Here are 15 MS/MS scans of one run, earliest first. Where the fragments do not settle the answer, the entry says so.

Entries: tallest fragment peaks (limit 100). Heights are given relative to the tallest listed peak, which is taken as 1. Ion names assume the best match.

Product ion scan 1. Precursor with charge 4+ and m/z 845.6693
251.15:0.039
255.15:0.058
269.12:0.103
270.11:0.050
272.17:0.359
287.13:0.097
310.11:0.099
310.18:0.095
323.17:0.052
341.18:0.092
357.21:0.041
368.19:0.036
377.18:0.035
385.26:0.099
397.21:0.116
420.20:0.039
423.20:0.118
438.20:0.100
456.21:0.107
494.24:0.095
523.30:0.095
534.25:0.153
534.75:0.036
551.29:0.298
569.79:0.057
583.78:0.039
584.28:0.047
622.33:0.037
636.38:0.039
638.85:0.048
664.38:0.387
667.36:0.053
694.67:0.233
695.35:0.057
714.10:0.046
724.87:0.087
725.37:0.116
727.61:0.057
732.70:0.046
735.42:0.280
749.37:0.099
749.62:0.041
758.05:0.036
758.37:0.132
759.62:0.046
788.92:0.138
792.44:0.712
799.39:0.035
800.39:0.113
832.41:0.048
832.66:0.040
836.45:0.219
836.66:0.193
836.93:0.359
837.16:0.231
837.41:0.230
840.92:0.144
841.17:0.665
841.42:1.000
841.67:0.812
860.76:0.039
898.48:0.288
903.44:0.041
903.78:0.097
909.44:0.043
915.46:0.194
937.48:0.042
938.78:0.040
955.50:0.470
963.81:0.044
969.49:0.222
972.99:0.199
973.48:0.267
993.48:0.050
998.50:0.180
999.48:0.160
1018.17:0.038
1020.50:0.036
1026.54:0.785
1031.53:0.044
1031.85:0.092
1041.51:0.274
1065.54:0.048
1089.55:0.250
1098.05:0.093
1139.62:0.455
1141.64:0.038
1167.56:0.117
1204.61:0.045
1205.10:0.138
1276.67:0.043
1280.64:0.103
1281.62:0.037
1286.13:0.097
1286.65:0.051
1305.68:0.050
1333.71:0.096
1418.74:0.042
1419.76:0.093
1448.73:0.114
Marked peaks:
310.18: y2 +YK
397.21: y3 +S
1089.55: y8
915.46: y15++
972.99: y16++ +D
1041.51: y17++ +H
694.67: y17+++
1098.05: y18++ +I
1204.61: y20++ +NV
1286.13: y21++ +Y
903.44: y22+++ +H
969.49: y24+++ +PT
998.50: y25+++ +S
1031.53: y26+++ +V
287.13: b3 +QGT
749.37: y6-NH3
269.12: b3-H2O
270.11: b3-NH3
368.19: b4-H2O
456.21: b5-NH3
534.25: b10-H2O++
534.75: b10-NH3++
1167.56: b11-NH3
583.78: b11-H2O++
584.28: b11-NH3++
1280.64: b12-NH3
1205.10: b22-H2O++
840.92: precursor-H2O++++
841.17: precursor-NH3++++
377.18: YNV internal
423.20: SPTH internal
841.42: precursor-NH3++++ M+1
841.67: precursor-NH3++++ M+2
903.78: y22+++ M+1
973.48: y16++ M+1
1031.85: y26+++ M+1
Ranking:
- QGTVSPTHYNVIHDTTGLRPDHWQQLSYK selected as M+1, probability 45%
- QGTVSPTHYN(+0.98)VIHDTTGLRPDHWQQLSYK, probability 40%
The extra dalton could be deamidation or an isotope peak.

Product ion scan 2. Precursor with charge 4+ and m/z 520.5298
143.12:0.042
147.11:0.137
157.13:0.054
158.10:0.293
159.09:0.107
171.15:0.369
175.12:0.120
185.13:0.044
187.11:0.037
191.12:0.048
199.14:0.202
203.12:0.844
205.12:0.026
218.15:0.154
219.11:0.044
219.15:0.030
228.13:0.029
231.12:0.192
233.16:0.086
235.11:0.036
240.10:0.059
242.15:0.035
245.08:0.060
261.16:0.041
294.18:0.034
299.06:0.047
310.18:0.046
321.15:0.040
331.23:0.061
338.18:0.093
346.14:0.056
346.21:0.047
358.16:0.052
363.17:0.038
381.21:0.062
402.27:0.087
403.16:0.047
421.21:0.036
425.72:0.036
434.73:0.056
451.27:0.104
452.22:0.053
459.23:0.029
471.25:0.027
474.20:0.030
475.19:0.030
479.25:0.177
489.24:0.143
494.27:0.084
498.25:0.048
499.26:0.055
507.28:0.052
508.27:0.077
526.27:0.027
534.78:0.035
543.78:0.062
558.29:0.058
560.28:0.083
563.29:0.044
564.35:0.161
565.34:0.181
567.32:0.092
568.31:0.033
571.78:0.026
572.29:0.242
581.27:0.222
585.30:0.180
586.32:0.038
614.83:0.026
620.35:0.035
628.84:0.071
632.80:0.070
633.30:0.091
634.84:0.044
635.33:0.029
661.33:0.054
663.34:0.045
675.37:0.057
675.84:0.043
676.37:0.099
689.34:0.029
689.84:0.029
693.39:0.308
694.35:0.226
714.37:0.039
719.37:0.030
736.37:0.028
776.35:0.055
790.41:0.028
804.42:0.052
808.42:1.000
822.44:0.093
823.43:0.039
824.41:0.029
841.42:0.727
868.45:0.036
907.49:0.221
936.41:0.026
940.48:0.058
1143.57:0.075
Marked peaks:
147.11: y1 +K
218.15: y2 +A
331.23: y3 +I
402.27: y4 +A
565.34: y5 +Y
693.39: y6 +Q
822.44: y7 +E
868.45: b8
434.73: b8++
508.27: b9++ +F
543.78: b10++ +A
1143.57: b11 +G
572.29: b11++
628.84: b12++ +L
676.37: y6-NH3
804.42: y7-H2O
620.35: b6-H2O
425.72: b8-H2O++
499.26: b9-H2O++
534.78: b10-H2O++
563.29: b11-H2O++
242.15: AGL internal
363.17: QYA internal
Ranking:
- KLTSHAETFAGLEQYAIAK selected as M+1, probability 99%
Modifications: none
Matched intensity: 20%
Source protein: T-complex protein 1 subunit theta (NEMVEDRAFT_v1g244189, A7SBU6)
Order not shown by the fragments: K1-T8

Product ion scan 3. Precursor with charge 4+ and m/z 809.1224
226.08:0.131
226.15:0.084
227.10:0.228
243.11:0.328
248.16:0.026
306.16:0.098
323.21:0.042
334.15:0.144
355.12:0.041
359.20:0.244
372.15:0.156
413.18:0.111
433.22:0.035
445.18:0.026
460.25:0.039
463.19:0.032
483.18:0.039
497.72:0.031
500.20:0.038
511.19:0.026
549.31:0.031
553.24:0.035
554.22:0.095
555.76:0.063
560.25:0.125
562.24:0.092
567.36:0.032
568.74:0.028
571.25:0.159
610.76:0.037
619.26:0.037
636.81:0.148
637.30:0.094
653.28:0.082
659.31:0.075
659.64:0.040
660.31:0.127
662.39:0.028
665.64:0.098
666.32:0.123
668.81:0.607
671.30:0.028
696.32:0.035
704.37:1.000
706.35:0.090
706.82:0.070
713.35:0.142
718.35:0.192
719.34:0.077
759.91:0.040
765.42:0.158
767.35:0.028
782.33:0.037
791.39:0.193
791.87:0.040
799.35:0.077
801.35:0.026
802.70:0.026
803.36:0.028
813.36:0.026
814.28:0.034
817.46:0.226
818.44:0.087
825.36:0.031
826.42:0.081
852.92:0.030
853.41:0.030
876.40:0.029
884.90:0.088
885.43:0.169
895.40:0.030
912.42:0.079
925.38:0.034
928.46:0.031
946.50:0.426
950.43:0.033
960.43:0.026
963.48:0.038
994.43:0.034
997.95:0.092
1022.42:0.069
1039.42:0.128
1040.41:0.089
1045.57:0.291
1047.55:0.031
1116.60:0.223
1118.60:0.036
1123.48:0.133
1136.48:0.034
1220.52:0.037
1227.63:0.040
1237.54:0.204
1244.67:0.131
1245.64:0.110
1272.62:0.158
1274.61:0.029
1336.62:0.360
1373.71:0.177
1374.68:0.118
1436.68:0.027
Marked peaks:
248.16: y2 +TK
713.35: y6
826.42: y7 +L
963.48: y8 +H
555.76: y9++ +M(+15.99)
1336.62: y11 +PE
668.81: y11++
718.35: y12++ +V
791.87: y13++ +F
884.90: y14++ +W
665.64: y16+++ +PE
497.72: b10++
1123.48: b11 +E
562.24: b11++
1237.54: b12 +N
619.26: b12++
825.36: b15++ +PEW
802.70: b21+++
696.32: y6-NH3
1272.62: y11-CH4SO
636.81: y11-CH4SO++
660.31: y11-NH3++
852.92: y14-CH4SO++
876.40: y14-NH3++
553.24: b11-H2O++
1220.52: b12-NH3
610.76: b12-NH3++
323.21: PPK internal
433.22: WFV internal
445.18: EWF-H2O internal
463.19: EWF internal
560.25: PEWF internal
659.31: PEWFV internal
Ranking:
- TPPKPEDDGGENPEWFVPEM(+15.99)HLSNYTTK selected as M+2, probability 90%
Modifications: oxidation on M20
Matched intensity: 31%
Order not shown by the fragments: T1-G10, P13-E14, P18-E19, S23-T26, T27-K28

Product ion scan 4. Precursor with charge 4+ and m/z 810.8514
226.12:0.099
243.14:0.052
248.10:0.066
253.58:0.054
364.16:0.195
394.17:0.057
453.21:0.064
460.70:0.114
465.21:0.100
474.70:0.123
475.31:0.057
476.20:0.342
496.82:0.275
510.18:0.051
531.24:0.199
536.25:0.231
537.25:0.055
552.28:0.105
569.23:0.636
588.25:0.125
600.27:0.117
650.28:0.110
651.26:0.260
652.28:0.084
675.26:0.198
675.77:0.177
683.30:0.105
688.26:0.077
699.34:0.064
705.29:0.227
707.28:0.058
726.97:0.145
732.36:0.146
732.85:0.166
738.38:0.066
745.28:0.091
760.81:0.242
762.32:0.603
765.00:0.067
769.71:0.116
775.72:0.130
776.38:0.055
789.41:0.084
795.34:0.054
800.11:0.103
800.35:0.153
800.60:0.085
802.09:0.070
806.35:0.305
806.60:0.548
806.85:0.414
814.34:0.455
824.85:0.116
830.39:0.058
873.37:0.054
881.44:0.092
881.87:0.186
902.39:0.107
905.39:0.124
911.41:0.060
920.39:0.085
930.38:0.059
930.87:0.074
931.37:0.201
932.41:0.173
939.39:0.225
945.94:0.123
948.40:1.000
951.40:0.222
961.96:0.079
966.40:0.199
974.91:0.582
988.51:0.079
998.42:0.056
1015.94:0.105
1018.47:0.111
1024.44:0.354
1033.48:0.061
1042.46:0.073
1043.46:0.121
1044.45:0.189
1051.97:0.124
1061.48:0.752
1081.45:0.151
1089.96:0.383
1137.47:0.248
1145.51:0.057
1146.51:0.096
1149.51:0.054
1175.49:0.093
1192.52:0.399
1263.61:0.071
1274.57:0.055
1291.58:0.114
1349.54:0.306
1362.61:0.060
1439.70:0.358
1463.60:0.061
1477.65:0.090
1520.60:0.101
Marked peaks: no assignments
Ranking: no peptide assigned

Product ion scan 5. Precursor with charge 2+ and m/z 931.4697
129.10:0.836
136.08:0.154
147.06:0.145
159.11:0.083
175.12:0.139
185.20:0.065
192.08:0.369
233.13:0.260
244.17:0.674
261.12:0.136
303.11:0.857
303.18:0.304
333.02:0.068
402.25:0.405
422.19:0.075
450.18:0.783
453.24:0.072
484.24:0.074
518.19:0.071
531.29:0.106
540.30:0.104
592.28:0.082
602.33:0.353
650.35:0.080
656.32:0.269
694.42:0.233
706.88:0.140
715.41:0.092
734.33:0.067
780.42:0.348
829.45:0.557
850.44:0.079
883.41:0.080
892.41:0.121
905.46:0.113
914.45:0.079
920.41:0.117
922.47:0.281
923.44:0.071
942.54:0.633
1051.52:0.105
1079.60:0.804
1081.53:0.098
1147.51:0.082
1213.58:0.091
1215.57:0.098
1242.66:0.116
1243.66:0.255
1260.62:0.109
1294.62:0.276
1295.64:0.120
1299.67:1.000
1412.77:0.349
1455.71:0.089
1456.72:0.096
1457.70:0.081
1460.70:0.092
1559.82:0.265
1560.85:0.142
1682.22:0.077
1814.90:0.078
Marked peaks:
175.12: y1 +R
303.18: y3 +GA
402.25: y4 +V
531.29: y5 +E
602.33: y6 +A
715.41: y7 +I
829.45: y8 +N
942.54: y9 +L
1079.60: y10 +H
540.30: y10++
1242.66: y11 +Y
1299.67: y12 +G
650.35: y12++
1412.77: y13 +L
706.88: y13++
1559.82: y14 +F
780.42: y14++
303.11: b2 +(+43.01)-MQ
450.18: b3 +F
920.41: b7
1260.62: b10 +LNI
1460.70: b12 +AE
147.06: a1
422.19: a3
892.41: a7
922.47: precursor-H2O++
136.08: imm. Y
Ranking:
- (+43.01)-MQFLGYHLNIAEVGAR, probability 80%

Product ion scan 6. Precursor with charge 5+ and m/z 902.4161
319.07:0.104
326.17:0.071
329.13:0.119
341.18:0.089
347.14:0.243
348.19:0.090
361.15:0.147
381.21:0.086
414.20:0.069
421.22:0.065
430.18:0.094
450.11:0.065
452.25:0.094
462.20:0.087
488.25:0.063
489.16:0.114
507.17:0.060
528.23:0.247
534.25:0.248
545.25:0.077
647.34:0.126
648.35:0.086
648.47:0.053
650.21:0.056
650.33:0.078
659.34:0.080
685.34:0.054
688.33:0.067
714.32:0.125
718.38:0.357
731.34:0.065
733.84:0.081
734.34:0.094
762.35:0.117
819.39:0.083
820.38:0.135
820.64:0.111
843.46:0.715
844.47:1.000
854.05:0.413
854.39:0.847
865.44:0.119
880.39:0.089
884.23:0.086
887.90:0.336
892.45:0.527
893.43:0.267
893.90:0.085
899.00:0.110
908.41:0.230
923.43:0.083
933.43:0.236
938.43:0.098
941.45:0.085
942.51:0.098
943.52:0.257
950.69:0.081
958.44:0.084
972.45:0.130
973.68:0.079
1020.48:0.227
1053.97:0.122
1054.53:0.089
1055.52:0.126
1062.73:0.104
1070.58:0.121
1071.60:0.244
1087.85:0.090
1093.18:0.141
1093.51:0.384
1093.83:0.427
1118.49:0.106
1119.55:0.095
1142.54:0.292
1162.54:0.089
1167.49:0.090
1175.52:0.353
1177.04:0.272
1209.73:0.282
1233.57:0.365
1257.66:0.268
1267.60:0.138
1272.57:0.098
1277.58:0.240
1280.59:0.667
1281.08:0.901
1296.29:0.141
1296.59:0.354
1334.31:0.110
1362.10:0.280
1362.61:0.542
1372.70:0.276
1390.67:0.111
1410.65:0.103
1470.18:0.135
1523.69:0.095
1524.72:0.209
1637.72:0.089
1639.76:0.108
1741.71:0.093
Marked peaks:
381.21: y3 +YAK
452.25: y4 +A
933.43: y8
1020.48: y9 +S
1272.57: y11 +HD
733.84: y13++ +PP
1523.69: y14 +G
762.35: y14++
1637.72: y15 +N
819.39: y15++
887.90: y16++ +H
1175.52: y21++
1280.59: y23++ +PI
854.05: y23+++
1362.10: y24++ +Y
908.41: y24+++
1093.18: y29+++
347.14: b3 +C(+57.02)VS
507.17: b4 +C(+57.02)
1162.54: b30+++
1118.49: y10-NH3
1524.72: y27-NH3++
329.13: b3-H2O
489.16: b4-H2O
326.17: PID internal
341.18: PDK internal
361.15: SC(+57.02)L internal
462.20: C(+57.02)LST internal
488.25: FPDK internal
718.38: PDKTIY internal
734.34: y13++ M+1
854.39: y23+++ M+1
1093.51: y29+++ M+1
1362.61: y24++ M+1
Ranking:
- C(+57.02)VSC(+57.02)LSTC(+57.02)IFPDKTIYPIDETMVHNGPPHDSNFGYAYAK selected as M+3, probability 75%
- C(+57.02)VSC(+57.02)LSTC(+57.02)IFPDKTIYPIDETMVHN(+0.98)GPPHDSNFGYAYAK selected as M+2, probability 15%
The extra dalton could be deamidation or an isotope peak.
Source protein: GDP-L-fucose synthase (NEMVEDRAFT_v1g124032, A7SMS4)

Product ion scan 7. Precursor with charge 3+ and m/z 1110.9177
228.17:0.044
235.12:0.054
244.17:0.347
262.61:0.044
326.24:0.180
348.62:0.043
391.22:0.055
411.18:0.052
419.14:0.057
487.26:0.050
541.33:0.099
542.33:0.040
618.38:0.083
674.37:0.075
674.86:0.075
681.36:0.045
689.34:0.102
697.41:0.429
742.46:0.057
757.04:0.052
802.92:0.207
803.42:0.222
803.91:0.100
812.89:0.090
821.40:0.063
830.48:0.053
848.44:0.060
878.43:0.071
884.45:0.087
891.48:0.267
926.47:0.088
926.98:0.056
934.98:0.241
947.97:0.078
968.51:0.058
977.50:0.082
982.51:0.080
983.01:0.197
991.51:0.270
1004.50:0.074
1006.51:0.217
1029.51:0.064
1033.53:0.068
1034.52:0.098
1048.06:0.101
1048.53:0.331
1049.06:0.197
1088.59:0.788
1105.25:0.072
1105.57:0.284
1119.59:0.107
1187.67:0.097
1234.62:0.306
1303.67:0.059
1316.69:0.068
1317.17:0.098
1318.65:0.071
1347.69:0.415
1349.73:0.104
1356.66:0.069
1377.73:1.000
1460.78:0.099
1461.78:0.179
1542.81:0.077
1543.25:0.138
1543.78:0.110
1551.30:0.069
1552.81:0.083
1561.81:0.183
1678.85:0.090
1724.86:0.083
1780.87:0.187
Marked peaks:
244.17: y2 +PK
487.26: y4 +GW
697.41: y6 +PL
891.48: y8 +GH
1006.51: y9 +D
1119.59: y10 +I
1234.62: y11 +D
1347.69: y12 +L
1460.78: y13 +L
1561.81: y14 +T
1551.30: y26++
1034.52: y26+++
228.17: b2 +VK
618.38: b5 +PHR
674.37: b11++
802.92: b13++ +QE
884.45: b14++ +Y
934.98: b15++ +T
991.51: b16++ +L
1048.06: b17++ +L
1105.57: b18++ +D
1316.69: b22++
1088.59: b9-NH3
926.47: b15-NH3++
982.51: b16-H2O++
983.01: b16-NH3++
1356.66: b23-NH3++
235.12: PH internal
391.22: PHR internal
674.86: b11++ M+1
803.42: b13++ M+1
1461.78: y13 M+1
Ranking:
- VKPHRPWFGIEQEYTLLDIDGHPLGWPK selected as M+2, probability 99%
Modifications: none
Matched intensity: 57%
Source protein: Glutamine synthetase (NEMVEDRAFT_v1g243257, A7S6S5)
Order not shown by the fragments: V1-K2, P3-R5, P6-E11, Q12-E13, G21-H22, P23-L24, G25-W26, P27-K28

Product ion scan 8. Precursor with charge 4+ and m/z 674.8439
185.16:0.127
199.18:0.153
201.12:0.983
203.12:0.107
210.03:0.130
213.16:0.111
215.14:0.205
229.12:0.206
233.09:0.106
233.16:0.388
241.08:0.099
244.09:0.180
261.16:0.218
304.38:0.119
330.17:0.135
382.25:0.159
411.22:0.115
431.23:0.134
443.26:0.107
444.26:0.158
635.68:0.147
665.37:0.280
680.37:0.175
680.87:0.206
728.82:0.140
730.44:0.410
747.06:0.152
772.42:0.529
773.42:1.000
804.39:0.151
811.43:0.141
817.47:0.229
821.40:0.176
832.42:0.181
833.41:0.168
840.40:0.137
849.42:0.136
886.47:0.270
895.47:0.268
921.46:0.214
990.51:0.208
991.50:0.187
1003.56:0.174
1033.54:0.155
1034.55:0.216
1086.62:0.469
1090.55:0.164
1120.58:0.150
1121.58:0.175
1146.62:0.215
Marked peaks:
730.44: y7
1003.56: y9 +C(+57.02)I
680.37: y13++
895.47: y17++
1090.55: y20++ +MMK
832.42: y23+++ +EEG
201.12: b2 +SL
886.47: y17-H2O++
680.87: y13++ M+1
Ranking:
- SLEEGMMKPSFVVDAAC(+57.02)IGLKDGIK selected as M+1, probability 90%
Modifications: carbamidomethylation on C17
Matched intensity: 25%
Source protein: Acyl-CoA synthetase short-chain family member 3, mitochondrial (NEMVEDRAFT_v1g158601, A7RH51)
Order not shown by the fragments: S1-L2, E3-G5, M6-K8, P9-V12, V13-A16, C17-I18, G19-K25

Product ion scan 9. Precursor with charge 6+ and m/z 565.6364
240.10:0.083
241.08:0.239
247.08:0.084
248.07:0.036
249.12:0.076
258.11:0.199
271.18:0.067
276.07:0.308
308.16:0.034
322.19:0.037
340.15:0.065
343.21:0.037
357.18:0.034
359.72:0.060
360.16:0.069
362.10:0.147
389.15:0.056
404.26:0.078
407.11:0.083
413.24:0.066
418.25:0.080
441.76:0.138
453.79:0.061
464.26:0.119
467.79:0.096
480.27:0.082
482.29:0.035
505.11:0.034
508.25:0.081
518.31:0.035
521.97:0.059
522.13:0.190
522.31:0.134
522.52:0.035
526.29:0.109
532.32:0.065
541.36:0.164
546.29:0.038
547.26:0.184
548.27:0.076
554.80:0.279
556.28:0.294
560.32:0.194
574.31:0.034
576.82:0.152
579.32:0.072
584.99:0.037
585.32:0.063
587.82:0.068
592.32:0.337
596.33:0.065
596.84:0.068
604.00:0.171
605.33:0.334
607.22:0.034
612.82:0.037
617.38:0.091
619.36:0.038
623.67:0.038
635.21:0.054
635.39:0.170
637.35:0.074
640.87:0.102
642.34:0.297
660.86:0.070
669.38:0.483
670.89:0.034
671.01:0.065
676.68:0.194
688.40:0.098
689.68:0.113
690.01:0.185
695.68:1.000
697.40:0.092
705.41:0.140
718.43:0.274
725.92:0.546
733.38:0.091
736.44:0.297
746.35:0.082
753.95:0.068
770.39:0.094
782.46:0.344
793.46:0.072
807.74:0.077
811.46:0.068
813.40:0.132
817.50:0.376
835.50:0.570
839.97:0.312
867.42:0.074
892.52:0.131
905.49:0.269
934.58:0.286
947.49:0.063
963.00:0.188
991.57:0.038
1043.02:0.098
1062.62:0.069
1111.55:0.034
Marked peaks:
541.36: y4
271.18: y4++
441.76: y6++ +H(+57.02)F
554.80: y8++ +PE
605.33: y9++ +T
669.38: y10++ +K
725.92: y11++ +L
782.46: y12++ +L
521.97: y12+++
839.97: y13++ +D
560.32: y13+++
905.49: y14++ +M
604.00: y14+++
963.00: y15++ +D
642.34: y15+++
1043.02: y16++ +C(+57.02)
695.68: y16+++
733.38: y17+++ +L
522.31: b5
635.39: b6 +L
736.44: b7 +T
835.50: b8 +V
418.25: b8++
934.58: b9 +V
467.79: b9++
1062.62: b10 +Q
596.33: b11++ +E
546.29: y8-NH3++
660.86: y10-NH3++
617.38: b6-H2O
718.43: b7-H2O
359.72: b7-H2O++
817.50: b8-H2O
240.10: QE-H2O internal
247.08: DM internal
248.07: C(+57.02)D-CO internal
258.11: QE internal
276.07: C(+57.02)D internal
322.19: LAH internal
357.18: VQE internal
360.16: MDL internal
362.10: DMD internal
389.15: LC(+57.02)D internal
407.11: C(+57.02)DM internal
522.13: C(+57.02)DMD internal
596.84: b11++ M+1
Ranking:
- VTLAHLTVVQELC(+57.02)DMDLLKTPEH(+57.02)FPIRR, probability 35%
- VTLAHLTVVQELC(+57.02)DMDLLK(+57.02)TPEHFPIRR, probability 25%
- VTLAHLTVVQELC(+57.02)DMDLLKTPE(+57.02)HFPIRR, probability 10%
Localization is not certain.

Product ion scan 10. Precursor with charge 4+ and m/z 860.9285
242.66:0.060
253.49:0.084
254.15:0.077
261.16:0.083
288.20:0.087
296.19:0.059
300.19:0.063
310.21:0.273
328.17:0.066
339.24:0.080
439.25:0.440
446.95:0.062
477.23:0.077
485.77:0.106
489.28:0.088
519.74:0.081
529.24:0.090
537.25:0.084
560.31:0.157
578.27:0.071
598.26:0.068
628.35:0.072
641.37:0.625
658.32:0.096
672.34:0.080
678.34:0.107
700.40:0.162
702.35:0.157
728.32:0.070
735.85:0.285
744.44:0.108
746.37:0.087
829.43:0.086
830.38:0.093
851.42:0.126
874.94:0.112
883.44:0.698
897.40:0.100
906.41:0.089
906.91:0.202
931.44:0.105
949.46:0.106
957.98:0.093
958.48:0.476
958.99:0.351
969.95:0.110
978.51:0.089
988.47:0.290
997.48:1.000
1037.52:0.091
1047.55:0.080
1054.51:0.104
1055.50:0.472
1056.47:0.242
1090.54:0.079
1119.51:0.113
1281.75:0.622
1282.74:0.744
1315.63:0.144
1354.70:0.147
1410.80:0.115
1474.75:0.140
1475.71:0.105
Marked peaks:
489.28: y4
560.31: y5 +A
744.44: y7 +AI
485.77: y9++ +PE
1474.75: y14
883.44: y17++ +PGH
997.48: y19++ +PM
261.16: b2 +IF
628.35: b6
988.47: b10
1119.51: b11 +M
678.34: y13-H2O++
874.94: y17-NH3++
1315.63: b13-H2O
1090.54: b21-H2O++
254.15: PGV internal
Ranking:
- IFPGVNSSGEMLTIPMPGHTMGQSPEAIASVQR selected as M+1, probability 90%
Modifications: none
Matched intensity: 30%
Source protein: Ubiquitin-like modifier-activating enzyme ATG7 (NEMVEDRAFT_v1g30771, A7RFZ1)
Order not shown by the fragments: I1-F2, P3-N6, S7-E10, L12-I14, P15-M16, P17-H19, T20-S24, P25-E26, A27-I28, S30-R33

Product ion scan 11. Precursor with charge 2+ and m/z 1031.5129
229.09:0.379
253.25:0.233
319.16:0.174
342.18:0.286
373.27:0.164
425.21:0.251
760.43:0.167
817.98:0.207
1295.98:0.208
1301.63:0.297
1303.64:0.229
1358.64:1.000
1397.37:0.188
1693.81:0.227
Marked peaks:
319.16: y3 +GDK
1301.63: y12
1358.64: y13 +G
229.09: b2 +NN
342.18: b3 +I
425.21: b4-H2O
Ranking:
- NNITFIGPPAEAMWSLGDK selected as M+1, probability 90%
Modifications: none
Matched intensity: 60%
Source protein: Acetyl-CoA carboxylase (NEMVEDRAFT_v1g20079, A7RXZ3)
Order not shown by the fragments: T4-I6, P8-L16, G17-K19

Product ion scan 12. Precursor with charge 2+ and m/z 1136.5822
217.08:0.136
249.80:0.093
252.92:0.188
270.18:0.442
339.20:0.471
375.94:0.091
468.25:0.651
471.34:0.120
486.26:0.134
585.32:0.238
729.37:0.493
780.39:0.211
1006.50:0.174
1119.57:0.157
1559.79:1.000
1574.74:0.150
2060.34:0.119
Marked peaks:
729.37: y7
1119.57: y10 +YNL
1559.79: y14
780.39: y14++
270.18: b2 +(+43.01)-II
486.26: b4 +SE
585.32: b5 +V
339.20: b3-H2O
468.25: b4-H2O
217.08: SE internal
Ranking:
- (+43.01)-IISEVQPTEIYNLGAMSHVK, probability 40%

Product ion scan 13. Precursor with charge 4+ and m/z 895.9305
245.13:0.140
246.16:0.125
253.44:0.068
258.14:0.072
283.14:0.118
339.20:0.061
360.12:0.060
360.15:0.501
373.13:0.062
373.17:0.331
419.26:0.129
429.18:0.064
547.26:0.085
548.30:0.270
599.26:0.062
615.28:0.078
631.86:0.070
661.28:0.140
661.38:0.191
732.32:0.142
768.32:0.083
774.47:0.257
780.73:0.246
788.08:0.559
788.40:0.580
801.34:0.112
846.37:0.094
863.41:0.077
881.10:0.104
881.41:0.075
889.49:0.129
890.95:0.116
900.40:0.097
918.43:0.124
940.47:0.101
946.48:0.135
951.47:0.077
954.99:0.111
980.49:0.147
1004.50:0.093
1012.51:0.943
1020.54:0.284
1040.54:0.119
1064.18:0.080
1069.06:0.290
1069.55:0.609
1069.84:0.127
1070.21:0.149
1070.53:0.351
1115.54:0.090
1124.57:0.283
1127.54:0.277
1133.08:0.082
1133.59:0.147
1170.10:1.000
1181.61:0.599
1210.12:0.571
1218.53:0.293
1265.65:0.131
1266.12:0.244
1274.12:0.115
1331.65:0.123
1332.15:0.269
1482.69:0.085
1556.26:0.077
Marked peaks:
419.26: y4
548.30: y5 +E
661.38: y6 +I
774.47: y7 +L
889.49: y8 +D
1020.54: y9 +M
890.95: y15++
954.99: y16++ +Q
1012.51: y17++ +D
1069.06: y18++ +I
1133.08: y19++ +Q
1181.61: y20++ +P
788.08: y20+++
1210.12: y21++ +G
1274.12: y22++ +Q
1331.65: y23++ +D
1069.84: y28+++
258.14: b3 +TVG
373.17: b4 +D
732.32: b7 +PFD
918.43: b9 +SV
1218.53: b12 +DQG
946.48: y16-NH3++
1124.57: y19-NH3++
1265.65: y22-NH3++
801.34: b8-H2O
900.40: b9-H2O
245.13: PF internal
283.14: QGP internal
339.20: PQI internal
360.15: DPF internal
661.28: PFDSVD internal
1332.15: y23++ M+1
Ranking:
- TVGDPFDSVDQGPQIDQEQFDKIMDLIESGKK selected as M+1, probability 75%
- TVGDPFDSVDQ(+0.98)GPQIDQEQFDKIMDLIESGKK, probability 10%
The extra dalton could be deamidation or an isotope peak.
Source protein: aldehyde dehydrogenase (NAD(+)) (NEMVEDRAFT_v1g149662, A7T836)

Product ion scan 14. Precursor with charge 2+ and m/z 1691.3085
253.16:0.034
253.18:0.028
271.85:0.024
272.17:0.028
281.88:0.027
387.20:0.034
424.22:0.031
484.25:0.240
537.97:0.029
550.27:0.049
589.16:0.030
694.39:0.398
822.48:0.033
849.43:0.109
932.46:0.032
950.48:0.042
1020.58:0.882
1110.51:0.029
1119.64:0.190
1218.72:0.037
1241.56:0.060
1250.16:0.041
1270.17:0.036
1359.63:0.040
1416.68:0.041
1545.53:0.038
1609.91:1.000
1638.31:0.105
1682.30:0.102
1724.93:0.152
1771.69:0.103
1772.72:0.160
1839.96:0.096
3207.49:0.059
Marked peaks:
387.20: y3 +PDR
484.25: y4 +P
694.39: y6 +PL
822.48: y7 +K
1020.58: y9 +PT
1119.64: y10 +V
1218.72: y11 +V
1609.91: y14 +PFF
1724.93: y15 +D
1839.96: y16 +D
1359.63: y23++
550.27: b4
849.43: b6 +LW
950.48: b7 +T
1110.51: b8 +C(+57.02)
1241.56: b9 +M
1771.69: b14
932.46: b7-H2O
1682.30: precursor-NH3++
Ranking:
- LLYC(+57.02)LWTC(+57.02)MGQDDDPFFVVPTKPLPPDR selected as M+1, probability 95%
Modifications: carbamidomethylation on C4 and carbamidomethylation on C8
Matched intensity: 84%
Order not shown by the fragments: L1-C4, G10-D12, P15-F17, P20-T21, P23-L24, P26-R28

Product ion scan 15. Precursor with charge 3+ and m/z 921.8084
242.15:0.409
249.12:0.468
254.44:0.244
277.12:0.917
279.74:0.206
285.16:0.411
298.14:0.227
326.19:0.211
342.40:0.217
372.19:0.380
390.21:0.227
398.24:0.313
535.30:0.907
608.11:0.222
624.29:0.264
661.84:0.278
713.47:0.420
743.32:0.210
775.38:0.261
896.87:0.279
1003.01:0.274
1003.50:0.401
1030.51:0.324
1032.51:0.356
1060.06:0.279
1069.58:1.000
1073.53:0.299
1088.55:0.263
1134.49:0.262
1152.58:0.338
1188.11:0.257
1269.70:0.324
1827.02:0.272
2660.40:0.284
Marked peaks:
713.47: y7
1069.58: y11
535.30: y11++
1269.70: y13 +LS
1134.49: b11
Ranking:
- AFADSNSC(+57.02)APLIFVLSPGSDPTAALLK selected as M+1, probability 60%

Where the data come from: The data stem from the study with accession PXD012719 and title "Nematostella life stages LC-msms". The sample is from Nematostella vectensis. Digestion protease: trypsin. Spectra were acquired by HCD fragmentation; the instrument was Q Exactive.